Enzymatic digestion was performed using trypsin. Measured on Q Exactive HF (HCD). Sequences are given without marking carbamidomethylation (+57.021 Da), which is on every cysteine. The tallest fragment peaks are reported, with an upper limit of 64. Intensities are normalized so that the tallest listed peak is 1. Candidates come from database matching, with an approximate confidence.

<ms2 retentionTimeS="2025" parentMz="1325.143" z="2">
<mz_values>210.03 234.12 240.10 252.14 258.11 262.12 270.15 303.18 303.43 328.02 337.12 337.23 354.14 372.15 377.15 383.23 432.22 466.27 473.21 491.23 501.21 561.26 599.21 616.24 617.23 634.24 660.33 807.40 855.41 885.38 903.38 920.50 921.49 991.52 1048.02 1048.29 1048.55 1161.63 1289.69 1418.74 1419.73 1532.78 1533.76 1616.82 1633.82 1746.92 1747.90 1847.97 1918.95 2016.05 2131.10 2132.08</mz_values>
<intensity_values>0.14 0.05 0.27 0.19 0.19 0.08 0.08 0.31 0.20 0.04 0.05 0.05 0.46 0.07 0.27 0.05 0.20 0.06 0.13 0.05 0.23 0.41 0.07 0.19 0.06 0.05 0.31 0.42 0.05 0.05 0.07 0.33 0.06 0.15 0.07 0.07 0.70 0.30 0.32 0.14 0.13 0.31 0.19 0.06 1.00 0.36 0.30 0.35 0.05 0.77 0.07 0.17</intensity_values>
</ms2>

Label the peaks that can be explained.
y2+ +QR 303.18 | y3+ +E 432.22 | y4+ +E 561.26 | y5+ +V 660.33 | y6+ +F 807.40 | y7+ +L 920.50 | y8+ +A 991.52 | y9+ +G 1048.55 | y10+ +L 1161.63 | y11+ +Q 1289.69 | y12+ +E 1418.74 | y13+ +N 1532.78 | y14+ +T 1633.82 | y15+ +I 1746.92 | y16+ +T 1847.97 | y18+ +PA 2016.05 | y19+ +D 2131.10 | b2+ +EQ 258.11 | b3+ +N 372.15 | b5+ +FD 634.24 | b8+ +PAT 903.38 | y14-NH3+ 1616.82 | b2-H2O+ 240.10 | b3-H2O+ 354.14 | b4-H2O+ 501.21 | b5-H2O+ 616.24 | b5-NH3+ 617.23 | b8-H2O+ 885.38 | internal NF-CO 234.12 | internal PAT-H2O 252.14 | internal NF 262.12 | internal PAT 270.15 | internal NFD 377.15 | internal PATI 383.23

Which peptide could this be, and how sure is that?
1. EQNFDPATITNEQLGALFVEEQR | 99%

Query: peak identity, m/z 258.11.
The peak at m/z 258.11 belongs to b2+, i.e. the first 2 residues (EQ), charge 1+.